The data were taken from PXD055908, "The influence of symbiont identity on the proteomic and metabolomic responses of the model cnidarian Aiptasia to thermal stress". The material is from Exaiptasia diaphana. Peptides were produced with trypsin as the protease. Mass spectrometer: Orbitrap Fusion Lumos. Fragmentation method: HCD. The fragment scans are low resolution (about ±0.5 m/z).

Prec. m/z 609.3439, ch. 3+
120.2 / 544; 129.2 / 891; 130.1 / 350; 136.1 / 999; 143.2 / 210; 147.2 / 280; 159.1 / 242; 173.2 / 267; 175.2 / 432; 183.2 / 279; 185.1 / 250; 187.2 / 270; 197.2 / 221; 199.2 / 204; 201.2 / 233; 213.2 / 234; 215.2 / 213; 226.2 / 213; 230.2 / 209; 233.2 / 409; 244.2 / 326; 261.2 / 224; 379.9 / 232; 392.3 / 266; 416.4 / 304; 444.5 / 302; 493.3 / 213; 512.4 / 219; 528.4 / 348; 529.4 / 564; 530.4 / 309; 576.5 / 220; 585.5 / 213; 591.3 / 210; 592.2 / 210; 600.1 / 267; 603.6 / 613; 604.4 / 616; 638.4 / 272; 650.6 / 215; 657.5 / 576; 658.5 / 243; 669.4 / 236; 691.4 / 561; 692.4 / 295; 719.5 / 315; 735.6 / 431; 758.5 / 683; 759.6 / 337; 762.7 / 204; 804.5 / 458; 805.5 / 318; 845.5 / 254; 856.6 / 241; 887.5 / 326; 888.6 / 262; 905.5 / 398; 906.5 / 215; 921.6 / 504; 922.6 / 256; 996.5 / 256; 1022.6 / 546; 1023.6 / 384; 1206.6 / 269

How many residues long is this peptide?
It has 15 residues.

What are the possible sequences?
KGNIDYITYTQILKR
Est. probability: 99%

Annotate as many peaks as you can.
- Y immonium, 136.1
- y6, 758.5
- precursor-H2O^3, 603.6
- y5, 657.5
- y4, 529.4
- b6, 691.4
- y8, 1022.6
- y7, 921.6
- b7, 804.5
- y1, 175.2
- b8, 905.5
- y8 M+1, 1023.6
- b5, 528.4
- y6 M+1, 759.6
- y3, 416.4
- b8-H2O^2, 444.5
- b6 M+1, 692.4
- y7 M+1, 922.6
- y5 M+1, 658.5
- y6^2, 379.9
- b10-H2O^2, 576.5
- b8 M+1, 906.5
- b10^2, 585.5
- b13^2, 762.7

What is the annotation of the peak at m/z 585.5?
You are looking at b10^2 at m/z 585.5, which corresponds to the first 10 residues (KGNIDYITYT), charge 2+.

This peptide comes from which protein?
EF-hand domain-containing protein (A0A913XN05), residues 152 to 166.